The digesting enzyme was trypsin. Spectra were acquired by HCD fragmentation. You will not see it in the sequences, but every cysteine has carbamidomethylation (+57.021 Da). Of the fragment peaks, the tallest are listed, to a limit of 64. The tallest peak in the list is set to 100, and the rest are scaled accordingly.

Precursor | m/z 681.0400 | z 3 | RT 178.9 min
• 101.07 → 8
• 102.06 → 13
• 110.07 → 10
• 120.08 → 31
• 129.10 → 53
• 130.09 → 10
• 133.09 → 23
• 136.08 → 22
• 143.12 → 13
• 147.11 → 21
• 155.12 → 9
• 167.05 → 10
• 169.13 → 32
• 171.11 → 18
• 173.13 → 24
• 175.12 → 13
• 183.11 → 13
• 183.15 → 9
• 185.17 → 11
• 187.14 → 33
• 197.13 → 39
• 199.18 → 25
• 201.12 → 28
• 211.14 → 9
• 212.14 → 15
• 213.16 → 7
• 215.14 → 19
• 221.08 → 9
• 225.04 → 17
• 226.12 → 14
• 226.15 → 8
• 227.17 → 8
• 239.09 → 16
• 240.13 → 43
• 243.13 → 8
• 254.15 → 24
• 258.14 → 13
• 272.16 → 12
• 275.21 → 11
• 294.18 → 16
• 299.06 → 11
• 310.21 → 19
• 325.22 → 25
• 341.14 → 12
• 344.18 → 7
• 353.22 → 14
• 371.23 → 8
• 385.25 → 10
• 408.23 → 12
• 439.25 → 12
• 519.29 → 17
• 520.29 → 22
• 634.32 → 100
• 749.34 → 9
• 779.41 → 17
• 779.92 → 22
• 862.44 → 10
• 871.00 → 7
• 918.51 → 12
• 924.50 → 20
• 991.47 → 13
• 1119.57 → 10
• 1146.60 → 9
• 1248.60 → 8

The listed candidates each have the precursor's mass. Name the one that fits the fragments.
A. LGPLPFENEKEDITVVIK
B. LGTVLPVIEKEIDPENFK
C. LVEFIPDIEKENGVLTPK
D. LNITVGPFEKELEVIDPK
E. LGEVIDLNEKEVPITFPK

Which one? B, LGTVLPVIEKEIDPENFK. Matched b and y ions by option: 2 for A, 13 for B, 2 for C, 1 for D and 2 for E.

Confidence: very likely
Explained peaks:
102.06,immonium E
120.08,immonium F
129.10,y1-H2O
130.09,y1-NH3
143.12,a2
147.11,y1
171.11,b2
240.13,GTV-H2O internal
254.15,b3-H2O
258.14,GTV internal
272.16,b3
294.18,y2
310.21,VLP internal
341.14,PEN internal
353.22,b4-H2O
371.23,b4
408.23,y3
439.25,PVIE internal
634.32,y5
749.34,y6
779.41,y13++
779.92,y13++ isotope
862.44,y7
991.47,y8
1119.57,y9
1248.60,y10